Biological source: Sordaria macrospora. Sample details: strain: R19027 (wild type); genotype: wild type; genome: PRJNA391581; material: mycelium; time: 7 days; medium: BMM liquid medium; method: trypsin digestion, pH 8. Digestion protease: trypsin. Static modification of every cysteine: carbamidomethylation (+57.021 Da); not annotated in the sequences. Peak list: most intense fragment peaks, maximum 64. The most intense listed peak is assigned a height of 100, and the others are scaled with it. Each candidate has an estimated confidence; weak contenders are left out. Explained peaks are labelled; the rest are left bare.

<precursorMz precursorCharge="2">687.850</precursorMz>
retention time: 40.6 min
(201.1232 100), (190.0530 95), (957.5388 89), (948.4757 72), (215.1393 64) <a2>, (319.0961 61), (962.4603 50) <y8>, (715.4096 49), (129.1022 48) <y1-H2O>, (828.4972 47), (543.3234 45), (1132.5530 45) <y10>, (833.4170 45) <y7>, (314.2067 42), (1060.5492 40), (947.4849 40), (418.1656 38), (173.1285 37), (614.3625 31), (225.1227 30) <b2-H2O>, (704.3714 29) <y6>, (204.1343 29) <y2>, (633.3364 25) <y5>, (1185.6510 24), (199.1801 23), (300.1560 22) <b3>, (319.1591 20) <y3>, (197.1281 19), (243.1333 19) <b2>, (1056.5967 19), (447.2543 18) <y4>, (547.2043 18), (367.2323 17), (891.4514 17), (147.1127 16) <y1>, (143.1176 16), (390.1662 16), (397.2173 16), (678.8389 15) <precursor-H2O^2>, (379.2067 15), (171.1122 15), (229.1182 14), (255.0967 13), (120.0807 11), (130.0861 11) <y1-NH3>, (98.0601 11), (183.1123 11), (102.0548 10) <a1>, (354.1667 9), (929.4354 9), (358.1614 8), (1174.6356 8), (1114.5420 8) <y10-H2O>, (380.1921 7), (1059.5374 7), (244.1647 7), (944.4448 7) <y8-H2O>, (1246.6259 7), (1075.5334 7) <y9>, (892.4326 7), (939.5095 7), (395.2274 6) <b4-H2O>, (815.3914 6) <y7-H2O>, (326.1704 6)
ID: ELGLEEAWKDGK
Reliability: confident
Modified residues: none
Molecular formula: C61H95N15O21
Backbone bonds with an ion: 10 of 11
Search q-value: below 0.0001
Source protein: acetyl-CoA C-acyltransferase (SMACR_03278, A0A8S9A3N4)
Observed mass: 1373.685 Da